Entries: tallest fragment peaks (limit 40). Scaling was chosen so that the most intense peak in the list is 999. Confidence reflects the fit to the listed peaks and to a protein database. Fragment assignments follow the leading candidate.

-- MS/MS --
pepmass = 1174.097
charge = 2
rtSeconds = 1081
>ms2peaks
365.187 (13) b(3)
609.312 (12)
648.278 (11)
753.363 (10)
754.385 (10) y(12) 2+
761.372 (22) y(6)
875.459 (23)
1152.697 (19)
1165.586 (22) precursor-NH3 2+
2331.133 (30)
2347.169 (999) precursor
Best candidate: VHQSTVTSYLEDIILNTEER, probability 60%; else other, probability 40%

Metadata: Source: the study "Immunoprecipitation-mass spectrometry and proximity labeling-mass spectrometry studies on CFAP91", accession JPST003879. The sample comes from Mus musculus. Experimental condition: method: nanoLC-MS/MS, timsTOF Pro. Proteolytic enzyme: trypsin.